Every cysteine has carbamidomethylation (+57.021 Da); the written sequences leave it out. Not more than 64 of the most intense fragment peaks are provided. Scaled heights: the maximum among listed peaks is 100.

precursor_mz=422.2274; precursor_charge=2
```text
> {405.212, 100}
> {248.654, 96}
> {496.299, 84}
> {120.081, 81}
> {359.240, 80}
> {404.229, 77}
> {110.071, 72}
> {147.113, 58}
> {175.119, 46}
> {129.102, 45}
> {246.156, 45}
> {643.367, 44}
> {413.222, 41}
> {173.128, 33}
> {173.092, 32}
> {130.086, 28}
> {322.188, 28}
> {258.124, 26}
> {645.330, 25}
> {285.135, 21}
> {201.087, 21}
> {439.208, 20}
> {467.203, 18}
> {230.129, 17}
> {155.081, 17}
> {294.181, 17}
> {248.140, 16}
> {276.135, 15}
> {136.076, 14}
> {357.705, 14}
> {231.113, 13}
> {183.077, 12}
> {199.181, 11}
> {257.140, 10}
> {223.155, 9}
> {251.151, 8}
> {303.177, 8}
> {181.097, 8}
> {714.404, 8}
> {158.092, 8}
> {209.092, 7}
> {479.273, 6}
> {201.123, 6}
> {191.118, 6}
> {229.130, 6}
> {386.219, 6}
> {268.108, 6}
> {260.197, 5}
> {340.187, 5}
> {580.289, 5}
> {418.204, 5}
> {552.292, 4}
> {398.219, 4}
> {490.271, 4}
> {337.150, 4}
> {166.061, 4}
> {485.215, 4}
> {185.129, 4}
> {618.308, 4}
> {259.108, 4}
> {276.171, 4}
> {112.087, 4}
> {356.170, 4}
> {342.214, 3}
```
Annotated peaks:
248.654  y4^2
496.299  y4
120.081  imm. F
359.240  y3
110.071  imm. H
175.119  y1
246.156  y2
643.367  y5
413.222  precursor-18^2
173.092  a2
322.188  y5^2
285.135  internal-FH
201.087  b2
467.203  b4-18
357.705  y6^2
183.077  b2-18
257.140  internal-FH-28
223.155  internal-HI-28
251.151  internal-HI
714.404  y6
158.092  y1-17
479.273  y4-17
229.130  y2-17
580.289  b5-18
398.219  internal-FHI
485.215  b4
185.129  internal-IA
112.087  imm. R-17
356.170  internal-AFH
342.214  y3-17
Hits:
1. EAFHIAR (confidence 99%)
Modified residues: none
Theoretical neutral mass: 842.4399 Da
Share of listed intensity explained: 57%
Backbone bonds with an ion: 6 of 6

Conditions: Enzyme used for proteolysis: trypsin. Fragmentation by HCD; spectra measured on Orbitrap Exploris 480.